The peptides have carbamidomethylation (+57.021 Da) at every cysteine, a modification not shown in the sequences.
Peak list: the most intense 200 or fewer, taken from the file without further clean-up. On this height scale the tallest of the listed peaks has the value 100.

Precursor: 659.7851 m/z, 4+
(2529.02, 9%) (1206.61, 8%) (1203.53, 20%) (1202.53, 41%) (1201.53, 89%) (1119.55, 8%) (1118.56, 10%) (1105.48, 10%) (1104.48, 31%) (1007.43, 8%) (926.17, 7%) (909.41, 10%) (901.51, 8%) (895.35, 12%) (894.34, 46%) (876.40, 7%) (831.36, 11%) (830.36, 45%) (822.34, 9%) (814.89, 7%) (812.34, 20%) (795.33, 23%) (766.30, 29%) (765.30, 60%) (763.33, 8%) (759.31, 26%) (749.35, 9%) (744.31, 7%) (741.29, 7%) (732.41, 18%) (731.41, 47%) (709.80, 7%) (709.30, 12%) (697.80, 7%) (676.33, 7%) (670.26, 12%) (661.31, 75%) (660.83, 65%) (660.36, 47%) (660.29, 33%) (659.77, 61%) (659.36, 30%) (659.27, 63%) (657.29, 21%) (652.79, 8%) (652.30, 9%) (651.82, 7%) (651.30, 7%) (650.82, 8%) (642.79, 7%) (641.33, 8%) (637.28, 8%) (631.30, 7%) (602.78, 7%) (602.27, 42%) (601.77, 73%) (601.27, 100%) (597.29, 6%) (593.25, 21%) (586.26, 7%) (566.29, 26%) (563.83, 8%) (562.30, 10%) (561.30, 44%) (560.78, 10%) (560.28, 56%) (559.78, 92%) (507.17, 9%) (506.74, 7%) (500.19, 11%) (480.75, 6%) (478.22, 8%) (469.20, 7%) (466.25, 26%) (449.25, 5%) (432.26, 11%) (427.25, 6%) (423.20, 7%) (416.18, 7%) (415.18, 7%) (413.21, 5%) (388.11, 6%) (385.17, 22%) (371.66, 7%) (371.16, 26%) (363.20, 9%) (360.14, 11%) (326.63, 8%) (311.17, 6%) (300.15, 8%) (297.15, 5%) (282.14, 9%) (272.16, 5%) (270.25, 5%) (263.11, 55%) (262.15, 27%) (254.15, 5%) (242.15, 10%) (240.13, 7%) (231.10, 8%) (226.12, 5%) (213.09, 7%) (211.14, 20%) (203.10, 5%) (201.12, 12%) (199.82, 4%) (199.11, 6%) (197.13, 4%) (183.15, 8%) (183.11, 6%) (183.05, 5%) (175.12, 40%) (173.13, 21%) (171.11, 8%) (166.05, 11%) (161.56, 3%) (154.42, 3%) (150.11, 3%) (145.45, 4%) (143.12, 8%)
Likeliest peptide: PTADDTSAAVTEEM(ox)PPLEGDDDTSR
Confidence: firm
Mods: oxidation on M14 | Chemical formula: C105H166N28O49S | Calculated monoisotopic mass: 2635.1079 Da | Explained intensity: 44% | Measured neutral mass: 2635.111 Da | Residues the ladder does not order: P1-T2, A3-D4, T6-A8, V10-M14, G19-D20
Fragment annotation:
a2	171.11
int(VT-CO)	173.13
y1	175.12
int(VT-H2O)	183.11
int(PL-CO)	183.15
b2	199.11
int(VT)	201.12
int(TE-CO)	203.10
int(PL)	211.14
int(TE-H2O)	213.09
int(TE)	231.10
a3	242.15
y2	262.15
int(AVT)	272.16
int(LEG-H2O)	282.14
int(LEG)	300.15
int(TEE)	360.14
y3	363.20
b4	385.17
int(LEGD)	415.18
y4	478.22
b5	500.19
int(TEEM(ox))	507.17
y5	593.25
y11++	601.27
y11++ M+1	601.77
y11++ M+2	602.27
b7-H2O	670.26
b8	759.31
y7	765.30
y7 M+1	766.30
b9-H2O	812.34
b9	830.36
b9 M+1	831.36
y8	894.34
y8 M+1	895.35
y9	1007.43
y10	1104.48
y10 M+1	1105.48
y11	1201.53
y11 M+1	1202.53
y11 M+2	1203.53

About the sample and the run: The origin of the sample is Homo sapiens. Experimental condition: run type: fraction series; strain: Jurkat; material: cell lysate; extract: ubiquitinated peptides (COFRADIC enrichment); method: Q Exactive. The method of fragmentation was HCD.